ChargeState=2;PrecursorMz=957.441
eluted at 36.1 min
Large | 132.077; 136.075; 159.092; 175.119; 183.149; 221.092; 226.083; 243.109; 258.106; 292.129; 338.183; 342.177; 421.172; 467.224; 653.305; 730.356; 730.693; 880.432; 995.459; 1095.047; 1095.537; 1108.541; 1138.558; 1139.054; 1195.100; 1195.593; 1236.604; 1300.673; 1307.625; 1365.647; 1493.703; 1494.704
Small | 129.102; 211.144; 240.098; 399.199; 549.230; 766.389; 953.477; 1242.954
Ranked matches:
1. YGAEQEQLDNIWEYR (prob. 0.99)
Modifications: none
Elemental formula: C85H120N22O29
Cleavages seen: 13 of 14
Protein match: Carboxymuconolactone decarboxylase (Celly_1191, F0RG53)
Neutral mass: 1912.867 Da
Fragment assignments: 136.075 Y immonium; 159.092 W immonium; 175.119 y1; 221.092 b2; 240.098 int EQ-H2O; 258.106 int EQ; 292.129 b3; 338.183 y2; 421.172 b4; 467.224 y3; 549.230 b5; 653.305 y4; 766.389 y5; 880.432 y6; 995.459 y7; 1108.541 y8; 1236.604 y9; 1365.647 y10; 1493.703 y11; 1494.704 y11 isotope

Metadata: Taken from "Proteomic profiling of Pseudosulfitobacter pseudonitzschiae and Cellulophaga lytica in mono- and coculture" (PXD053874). The study covers Cellulophaga lytica and Pseudosulfitobacter pseudonitzschiae. Conditions of this sample: material: cells from agar colonies; medium: RMAR agar (1.2% agar). Digested with trypsin. Acquisition: HCD on Orbitrap Exploris 480.